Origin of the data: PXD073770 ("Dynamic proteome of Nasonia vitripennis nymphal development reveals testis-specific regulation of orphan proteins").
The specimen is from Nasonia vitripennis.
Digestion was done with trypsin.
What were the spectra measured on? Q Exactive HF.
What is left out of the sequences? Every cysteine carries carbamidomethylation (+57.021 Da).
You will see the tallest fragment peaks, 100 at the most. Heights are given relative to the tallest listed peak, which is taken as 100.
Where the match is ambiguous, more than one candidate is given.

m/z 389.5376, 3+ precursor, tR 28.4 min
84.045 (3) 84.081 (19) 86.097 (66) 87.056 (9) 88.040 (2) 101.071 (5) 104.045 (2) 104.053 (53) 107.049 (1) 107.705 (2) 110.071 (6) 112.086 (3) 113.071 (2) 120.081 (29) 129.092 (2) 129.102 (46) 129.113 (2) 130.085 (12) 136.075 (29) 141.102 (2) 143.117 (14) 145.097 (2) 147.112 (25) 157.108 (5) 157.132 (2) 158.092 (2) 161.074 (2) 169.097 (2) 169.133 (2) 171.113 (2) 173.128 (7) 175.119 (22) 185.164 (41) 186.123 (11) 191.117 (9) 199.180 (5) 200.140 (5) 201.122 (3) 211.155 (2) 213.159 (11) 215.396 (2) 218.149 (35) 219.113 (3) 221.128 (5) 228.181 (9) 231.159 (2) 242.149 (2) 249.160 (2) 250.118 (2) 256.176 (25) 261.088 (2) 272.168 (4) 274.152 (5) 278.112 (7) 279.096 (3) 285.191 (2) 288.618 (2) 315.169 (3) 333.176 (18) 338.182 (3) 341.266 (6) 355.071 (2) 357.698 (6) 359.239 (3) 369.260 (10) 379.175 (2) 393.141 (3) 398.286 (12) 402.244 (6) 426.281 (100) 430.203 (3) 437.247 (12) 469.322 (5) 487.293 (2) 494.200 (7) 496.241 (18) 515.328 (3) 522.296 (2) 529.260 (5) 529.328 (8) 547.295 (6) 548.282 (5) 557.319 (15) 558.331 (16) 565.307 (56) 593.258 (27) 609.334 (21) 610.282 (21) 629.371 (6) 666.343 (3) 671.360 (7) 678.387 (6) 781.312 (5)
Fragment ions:
147.112 → y1
218.149 → y2
333.176 → y3
496.241 → y4
610.282 → y5
256.176 → b2
369.260 → b3
426.281 → b4
557.319 → b5
671.360 → b6
129.102 → y1-H2O
130.085 → y1-NH3
200.140 → y2-H2O
201.122 → y2-NH3
593.258 → y5-NH3
781.312 → y7-NH3
120.081 → b2-NH3^2
129.113 → a1
228.181 → a2
341.266 → a3
398.286 → a4
529.328 → a5
143.117 → LG-CO internal
171.113 → LG internal
185.164 → VL-CO internal
213.159 → VL internal
250.118 → NY-CO internal
278.112 → NY internal
279.096 → YD internal
393.141 → NYD internal
84.081 → K-NH3 immonium
86.097 → L/I immonium
87.056 → N immonium
88.040 → D immonium
104.053 → M immonium
112.086 → R-NH3 immonium
136.075 → Y immonium
Proposed peptides:
#1 RVLGMNYDAK | 0.99
Modified residues: none | Monoisotopic mass: 1165.5914 Da | Error: -0.3 ppm | Bond coverage: 8 of 9 | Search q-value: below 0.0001 | Source protein: Uncharacterized protein (A0A7M7TCF4) | Protein positions: 407-416 | Neutral mass: 1165.591 Da | Order taken from the database: R1-V2